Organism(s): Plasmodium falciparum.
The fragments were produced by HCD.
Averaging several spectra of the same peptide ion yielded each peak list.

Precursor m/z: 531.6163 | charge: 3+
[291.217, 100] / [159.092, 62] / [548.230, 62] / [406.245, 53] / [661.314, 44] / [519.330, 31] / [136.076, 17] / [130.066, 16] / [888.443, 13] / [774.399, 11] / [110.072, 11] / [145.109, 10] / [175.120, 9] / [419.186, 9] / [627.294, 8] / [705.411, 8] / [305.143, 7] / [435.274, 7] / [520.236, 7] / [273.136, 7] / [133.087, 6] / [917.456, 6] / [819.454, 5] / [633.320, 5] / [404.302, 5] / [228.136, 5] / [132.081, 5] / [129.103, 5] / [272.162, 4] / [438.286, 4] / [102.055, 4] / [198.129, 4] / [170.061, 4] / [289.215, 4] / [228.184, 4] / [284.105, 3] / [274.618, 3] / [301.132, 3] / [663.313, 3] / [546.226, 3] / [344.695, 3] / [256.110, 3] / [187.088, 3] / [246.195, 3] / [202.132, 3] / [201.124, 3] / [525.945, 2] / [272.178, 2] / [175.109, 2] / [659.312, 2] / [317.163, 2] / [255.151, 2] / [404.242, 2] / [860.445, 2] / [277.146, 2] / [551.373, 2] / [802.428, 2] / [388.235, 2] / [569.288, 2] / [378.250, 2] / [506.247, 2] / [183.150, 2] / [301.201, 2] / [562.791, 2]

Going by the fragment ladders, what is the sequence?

Taking the precursor at m/z 531.6163 with its charge of 3+, we get a neutral mass of 1591.827 Da.

In the y series, reading runs from the C-terminus and begins at water plus a proton (19.018):
y1 291.217: +272.199 = K(+144.10)
y2 406.245: +115.028 = D
y3 519.330: +113.085 = L/I
y4 705.411: +186.081 = W
y5 819.454: +114.043 = N
Subtract the last y ion from the whole peptide (MH+): 773.38 = a gap that this step does not resolve

The b ions, taken from the N-terminus, build up from a proton (1.007):
b(n) 305.143: +304.136 = possibly C + G, after taking off the terminal +144.10 (order not shown)
b(n) 419.186: +114.043 = N
b(n) 548.230: +129.044 = E
b(n) 661.314: +113.084 = L/I
b(n) 774.399: +113.085 = L/I
b(n) 888.443: +114.044 = N

Together the steps give [304.136 Da]NELLNWLDK(itraq4), with each open stretch written as its mass. Leu and Ile weigh the same, so both are written L.

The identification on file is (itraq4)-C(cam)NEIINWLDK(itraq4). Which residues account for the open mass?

(itraq4)-C(cam) accounts for the 304.136 gap (calc. 304.133).
The peptide's calculated mass is 1591.827 Da.

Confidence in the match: 0.99
Peak assignments: {"291.217": "y1", "406.245": "y2", "519.330": "y3", "705.411": "y4", "819.454": "y5", "305.143": "b1", "419.186": "b2", "548.230": "b3", "661.314": "b4", "774.399": "b5", "888.443": "b6", "388.235": "y2-H2O", "344.695": "y4-NH3²⁺", "802.428": "y5-NH3", "277.146": "a1", "520.236": "a3", "633.320": "a4", "860.445": "a6", "525.945": "precursor-NH3³⁺", "228.136": "internal-IN", "273.136": "internal-NW-CO", "301.132": "internal-NW", "102.055": "immonium E", "159.092": "immonium W", "145.109": "cleaved tag"}